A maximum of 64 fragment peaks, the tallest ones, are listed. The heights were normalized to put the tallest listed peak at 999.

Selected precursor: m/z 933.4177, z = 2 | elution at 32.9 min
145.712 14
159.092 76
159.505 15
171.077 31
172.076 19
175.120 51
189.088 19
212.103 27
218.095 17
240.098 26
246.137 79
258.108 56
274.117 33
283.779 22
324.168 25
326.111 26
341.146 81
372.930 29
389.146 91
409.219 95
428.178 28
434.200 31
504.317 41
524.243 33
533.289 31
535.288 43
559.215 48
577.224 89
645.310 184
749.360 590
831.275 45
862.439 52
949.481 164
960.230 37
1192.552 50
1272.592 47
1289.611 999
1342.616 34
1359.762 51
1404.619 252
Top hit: TSSWDPNESLPQDYAR, probability 99%
Elemental formula: C80H116N22O30
Calculated mass: 1864.8228 Da
Precursor mass error: -1.0 ppm
Explained intensity: 85%
Backbone bonds with an ion: 10 of 15
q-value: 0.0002
Order not fixed by the main ion series: T1-S2, S3-W4, N7-E8, P11-Q12, Y14-A15
Fragment assignments:
1289.61 → y11+
749.36 → y6+
1404.62 → y12+
645.31 → y11++
949.48 → y8+
409.22 → y3+
389.15 → internal SWD
577.22 → b5+
341.15 → internal PNE
159.09 → immonium W
258.11 → b3-H2O+
862.44 → y7+
175.12 → y1+
1192.55 → y10+
559.22 → b5-H2O+
1272.59 → y11-NH3+
1342.62 → b12+
524.24 → y4+
274.12 → internal SW
171.08 → b2-H2O+
428.18 → internal PNES
212.10 → internal PN
189.09 → b2+

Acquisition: Sample organism: Arabidopsis thaliana. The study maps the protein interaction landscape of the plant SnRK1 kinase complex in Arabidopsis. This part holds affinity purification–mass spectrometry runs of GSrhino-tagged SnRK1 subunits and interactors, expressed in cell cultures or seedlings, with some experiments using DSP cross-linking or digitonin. The protein sample was treated with trypsin for digestion.